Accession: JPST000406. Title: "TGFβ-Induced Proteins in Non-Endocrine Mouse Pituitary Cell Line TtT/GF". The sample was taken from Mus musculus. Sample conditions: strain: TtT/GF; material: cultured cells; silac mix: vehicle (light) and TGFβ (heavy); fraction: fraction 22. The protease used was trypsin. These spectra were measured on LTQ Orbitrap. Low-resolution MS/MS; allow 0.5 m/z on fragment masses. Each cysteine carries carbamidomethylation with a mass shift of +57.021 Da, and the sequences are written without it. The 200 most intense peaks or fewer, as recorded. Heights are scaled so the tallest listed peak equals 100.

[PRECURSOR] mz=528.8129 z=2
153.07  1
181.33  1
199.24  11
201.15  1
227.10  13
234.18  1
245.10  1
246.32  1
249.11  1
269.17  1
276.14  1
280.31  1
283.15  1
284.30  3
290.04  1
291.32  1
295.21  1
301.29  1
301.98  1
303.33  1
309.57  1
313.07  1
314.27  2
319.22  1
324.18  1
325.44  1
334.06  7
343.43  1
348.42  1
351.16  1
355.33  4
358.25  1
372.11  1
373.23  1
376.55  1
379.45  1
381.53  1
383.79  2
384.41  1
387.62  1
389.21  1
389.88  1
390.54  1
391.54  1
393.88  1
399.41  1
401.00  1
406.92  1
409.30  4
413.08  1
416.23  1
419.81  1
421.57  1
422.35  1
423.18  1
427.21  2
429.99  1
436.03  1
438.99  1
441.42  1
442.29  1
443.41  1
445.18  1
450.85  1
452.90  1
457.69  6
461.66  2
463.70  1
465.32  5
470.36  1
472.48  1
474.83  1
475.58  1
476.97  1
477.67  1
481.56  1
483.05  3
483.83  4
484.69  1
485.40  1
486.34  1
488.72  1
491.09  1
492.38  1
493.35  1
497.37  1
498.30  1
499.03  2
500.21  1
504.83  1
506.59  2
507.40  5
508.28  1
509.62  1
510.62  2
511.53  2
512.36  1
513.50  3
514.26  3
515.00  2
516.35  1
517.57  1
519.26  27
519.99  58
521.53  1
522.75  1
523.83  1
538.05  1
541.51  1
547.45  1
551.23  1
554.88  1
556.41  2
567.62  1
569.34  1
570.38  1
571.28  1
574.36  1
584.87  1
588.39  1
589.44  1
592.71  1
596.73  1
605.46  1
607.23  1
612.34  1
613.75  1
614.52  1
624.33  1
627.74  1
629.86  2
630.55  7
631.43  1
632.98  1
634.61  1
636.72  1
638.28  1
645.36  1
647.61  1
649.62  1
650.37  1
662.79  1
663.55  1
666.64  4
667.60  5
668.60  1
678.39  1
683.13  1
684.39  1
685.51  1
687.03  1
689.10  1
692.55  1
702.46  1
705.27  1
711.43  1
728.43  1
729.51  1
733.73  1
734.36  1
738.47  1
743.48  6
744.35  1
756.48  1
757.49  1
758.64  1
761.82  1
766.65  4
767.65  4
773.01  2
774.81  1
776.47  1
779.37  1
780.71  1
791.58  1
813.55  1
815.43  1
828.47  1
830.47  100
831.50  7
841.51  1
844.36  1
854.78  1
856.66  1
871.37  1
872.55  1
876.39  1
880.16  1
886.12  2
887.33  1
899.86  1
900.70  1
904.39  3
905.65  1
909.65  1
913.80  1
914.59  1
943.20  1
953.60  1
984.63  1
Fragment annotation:
a2	199.24
b2	227.10
y2	284.30
b3	314.27
y3	355.33
b4-H2O	409.30
y4-H2O	465.32
precursor-H2O^2+	519.99
b5-H2O	556.41
y5	630.55
y5 M+1	631.43
y6	743.48
y6 M+1	744.35
y7	830.47
y7 M+1	831.50
b8	904.39
Rank 1: LISLFQAMK[+6.0201]
Confidence in the match: almost certain
PTMs: a heavy SILAC label on K9 | Precursor error: -3.0 ppm | Cleavages seen: 6 of 8 | From protein: Plectin (Plec, Q9QXS1) | Residues: 4166-4174 | Taxon: Mus musculus